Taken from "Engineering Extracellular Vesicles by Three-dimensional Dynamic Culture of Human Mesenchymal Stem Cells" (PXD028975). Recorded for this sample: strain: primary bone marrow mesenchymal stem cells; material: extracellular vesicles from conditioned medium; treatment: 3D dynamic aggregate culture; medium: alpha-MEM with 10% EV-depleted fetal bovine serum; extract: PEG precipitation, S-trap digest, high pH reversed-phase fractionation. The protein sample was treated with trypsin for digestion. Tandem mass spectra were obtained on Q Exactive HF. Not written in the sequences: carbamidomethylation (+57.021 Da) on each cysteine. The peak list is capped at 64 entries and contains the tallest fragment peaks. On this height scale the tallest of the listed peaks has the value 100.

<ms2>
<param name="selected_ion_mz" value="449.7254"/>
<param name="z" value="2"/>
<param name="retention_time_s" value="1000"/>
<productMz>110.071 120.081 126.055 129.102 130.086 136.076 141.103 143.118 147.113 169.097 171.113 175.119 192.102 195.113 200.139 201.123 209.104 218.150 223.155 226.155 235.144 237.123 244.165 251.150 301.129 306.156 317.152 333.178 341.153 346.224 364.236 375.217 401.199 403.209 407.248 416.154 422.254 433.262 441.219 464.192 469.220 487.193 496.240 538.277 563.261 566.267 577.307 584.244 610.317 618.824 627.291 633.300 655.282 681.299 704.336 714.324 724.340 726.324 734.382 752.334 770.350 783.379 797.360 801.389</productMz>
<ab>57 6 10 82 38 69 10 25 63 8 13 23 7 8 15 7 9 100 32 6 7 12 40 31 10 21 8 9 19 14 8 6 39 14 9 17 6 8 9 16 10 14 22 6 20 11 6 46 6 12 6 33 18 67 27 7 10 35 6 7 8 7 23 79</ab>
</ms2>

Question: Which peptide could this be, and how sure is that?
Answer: PPAHYDAK
Chance of being right: 0.99

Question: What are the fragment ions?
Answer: {"147.113": "y1", "218.150": "y2", "333.178": "y3", "496.240": "y4", "633.300": "y5", "317.152": "y5++", "704.336": "y6", "801.389": "y7", "401.199": "y7++", "195.113": "b2", "403.209": "b4", "566.267": "b5", "681.299": "b6", "341.153": "b6++", "752.334": "b7", "129.102": "y1-H2O", "130.086": "y1-NH3", "200.139": "y2-H2O", "201.123": "y2-NH3", "783.379": "y7-H2O", "375.217": "a4", "538.277": "a5", "724.340": "a7", "141.103": "internal PA-CO", "169.097": "internal PA", "209.104": "internal AH", "301.129": "internal HY", "306.156": "internal PAH", "416.154": "internal HYD", "469.220": "internal PAHY", "487.193": "internal AHYD", "584.244": "internal PAHYD", "655.282": "internal PAHYDA", "110.071": "H immonium", "136.076": "Y immonium"}